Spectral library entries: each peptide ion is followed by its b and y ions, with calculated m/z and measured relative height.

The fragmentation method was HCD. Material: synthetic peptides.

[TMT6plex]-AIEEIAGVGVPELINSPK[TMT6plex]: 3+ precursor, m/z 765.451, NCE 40
301.2073 11 b1+
376.2757 41 y1+
414.2914 12 b2+
473.3285 100 y2+
543.3340 15 b3+
560.3605 22 y3+
672.3766 60 b4+
674.4034 39 y4+
785.4606 36 b5+
787.4875 21 y5+
856.4977 31 b6+
900.5716 8 y6+
913.5192 66 b7+
1012.5876 19 b8+
1069.6091 50 b9+
1126.6670 23 y8+
1168.6775 12 b10+

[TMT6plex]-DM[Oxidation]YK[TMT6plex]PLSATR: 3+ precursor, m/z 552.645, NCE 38
175.1190 100 y1+
276.1666 5 y2+
345.1971 52 b1+
347.2037 8 y3+
434.2358 11 y4+
492.2325 6 b2+
501.3189 19 y7++
506.7805 44 b4++
547.3198 13 y5+
582.8505 40 y8++
611.8489 10 b6++
644.3726 59 y6+
655.3649 13 b7++
656.3682 13 y9++
690.8835 13 b8++
741.4073 13 b9++

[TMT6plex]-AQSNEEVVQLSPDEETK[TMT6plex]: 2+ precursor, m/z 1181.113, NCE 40
301.2073 48 b1+
376.2757 53 y1+
429.2659 32 b2+
477.3234 50 y2+
516.2979 16 b3+
606.3660 23 y3+
630.3409 21 b4+
735.4086 48 y4+
759.3834 38 b5+
888.4260 100 b6+
947.4883 80 y6+
987.4944 66 b7+
1034.5204 32 y7+
1086.5629 39 b8+
1147.6044 15 y8+
1214.6215 20 b9+
1327.7056 11 b10+

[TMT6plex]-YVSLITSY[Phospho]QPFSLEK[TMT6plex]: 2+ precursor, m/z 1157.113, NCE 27
376.2757 53 y1+
393.2336 32 b1+
492.3019 54 b2+
505.3183 27 y2+
579.3340 26 b3+
618.4024 14 y3+
692.4180 54 b4+
705.4344 34 y4+
805.5021 100 b5+
852.5028 4 y5+
906.5498 32 b6+
949.5556 63 y6+
993.5818 11 b7+
1077.6141 17 y7+
1236.6115 10 b8+
1320.6438 12 y8+
1364.6700 30 b9+
1407.6759 19 y9+
1508.7235 42 y10+
1608.7913 8 b11+
1621.8076 16 y11+
1734.8917 5 y12+
1821.9237 13 y13+
1920.9921 5 y14+
1937.9500 6 b14+

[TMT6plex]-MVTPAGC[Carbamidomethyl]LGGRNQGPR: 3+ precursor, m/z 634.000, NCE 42
175.1190 39 y1+
272.1717 15 y2+
329.1932 21 y3+
361.2107 57 b1+
421.2230 4 y8++
457.2518 12 y4+
460.2791 58 b2+
477.7650 6 y9++
557.7803 3 y10++
561.3268 100 b3+
571.2947 18 y5+
586.2911 4 y11++
621.8096 3 y12++
670.3360 33 y13++
720.8599 12 y14++
729.4167 18 b5+
770.3940 15 y15++
786.4381 31 b6+
814.9136 5 b14++
863.4399 9 b15++
946.4688 8 b7+

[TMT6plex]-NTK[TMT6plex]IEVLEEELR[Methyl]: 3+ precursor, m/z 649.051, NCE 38
189.1346 69 y1+
302.2187 100 y2+
344.2131 16 b1+
401.7630 22 b3++
431.2613 16 y3+
445.2608 6 b2+
458.3050 17 b4++
522.8263 70 b5++
560.3038 16 y4+
572.3605 46 b6++
628.9026 39 b7++
689.3464 9 y5+
693.4238 53 b8++
750.9454 10 y10++
757.9451 55 b9++
801.4692 8 y11++
802.4305 18 y6+
822.4664 78 b10++
879.0085 7 b11++
901.4989 19 y7+
1030.5415 12 y8+
1143.6256 11 y9+

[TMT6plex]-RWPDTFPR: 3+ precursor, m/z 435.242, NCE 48
175.1190 100 y1+
193.6393 47 b1++
210.1237 6 y3++
272.1717 69 y2+
286.6790 7 b2++
335.2053 7 b3++
386.2713 27 b1+
392.7188 71 b4++
419.2401 17 y3+
520.2878 56 y4+
635.3148 11 y5+
732.3675 9 y6+
784.4304 9 b4+

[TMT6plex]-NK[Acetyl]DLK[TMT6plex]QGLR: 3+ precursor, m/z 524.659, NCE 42
175.1190 98 y1+
257.6630 4 b2++
288.2030 5 y2+
315.1765 9 b3++
344.2131 21 b1+
345.2245 15 y3+
415.7741 7 y5++
472.3161 100 y6++
473.2831 11 y4+
514.3187 18 b2+
529.8296 7 y7++
550.3474 53 b5++
614.3767 22 b6++
614.8824 26 y8++
629.3456 99 b3+
642.8875 41 b7++
699.4294 40 b8++
742.4297 9 b4+
1058.6520 4 y7+

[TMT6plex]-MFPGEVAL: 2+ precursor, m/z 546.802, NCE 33
132.1019 10 y1+
203.1390 19 y2+
361.2107 6 b1+
508.2791 28 b2+
662.3533 14 b4+
791.3959 100 b5+
890.4644 18 b6+
961.5015 5 b7+

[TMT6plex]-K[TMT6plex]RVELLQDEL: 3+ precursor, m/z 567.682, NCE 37
132.1019 20 y1+
372.2682 2 b2++
486.3238 21 b4++
542.8658 20 b5++
599.4078 34 b6++
663.4371 30 b7++
720.9506 100 b8++
785.4719 22 b9++

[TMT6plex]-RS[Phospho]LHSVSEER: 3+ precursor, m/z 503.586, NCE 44
175.1190 100 y1+
193.6393 25 b1++
277.1385 12 b2++
304.1616 79 y2+
386.2713 7 b1+
422.2014 7 y7++
433.2041 5 y3+
520.2361 36 y4+
619.3046 31 y5+
706.3366 58 y6+
843.3955 10 y7+
956.4796 4 y8+

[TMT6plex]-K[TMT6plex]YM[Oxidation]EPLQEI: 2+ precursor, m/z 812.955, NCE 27
132.1019 3 y1+
261.1445 2 y2+
389.2031 6 y3+
513.7883 16 b4++
562.3148 5 b5++
599.3399 16 y5+
618.8568 25 b6++
682.8860 74 b7++
728.3825 2 y6+
747.4073 100 b8++
750.4915 3 b2+
897.5269 4 b3+
1026.5695 10 b4+
1038.4812 1 y8+
1236.7063 6 b6+
1364.7648 2 b7+

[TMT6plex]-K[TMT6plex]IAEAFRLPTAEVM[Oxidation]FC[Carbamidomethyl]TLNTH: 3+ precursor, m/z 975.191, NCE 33
156.0768 100 y1+
257.1244 30 y2+
371.1674 22 y3+
484.2514 8 y4+
559.8524 2 b6++
585.2991 5 y5+
587.4281 11 b1+
637.9029 14 b7++
694.4449 2 b8++
700.5121 3 b2+
745.3298 2 y6+
829.0137 3 b11++
892.3982 3 y7+
893.5350 22 b12++
900.5919 5 b4+
943.0692 18 b13++
1016.5869 13 b14++
1090.1211 8 b15++
1170.1365 7 b16++
1220.6603 8 b17++
1277.2023 7 b18++
1334.2238 13 b19++
1384.7476 5 b20++

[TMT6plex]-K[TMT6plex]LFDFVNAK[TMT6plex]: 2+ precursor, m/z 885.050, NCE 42
376.2757 68 y1+
447.3128 35 y2+
481.8074 26 b4++
555.3416 7 b5++
561.3558 39 y3+
587.4281 88 b1+
604.8758 3 b6++
660.4242 14 y4+
661.8973 5 b7++
700.5121 24 b2+
807.4926 36 y5+
847.5806 15 b3+
922.5195 9 y6+
962.6075 100 b4+
1069.5880 9 y7+
1109.6759 18 b5+
1182.6720 8 y8+
1208.7444 9 b6+
1322.7872 14 b7+
1393.8243 2 b8+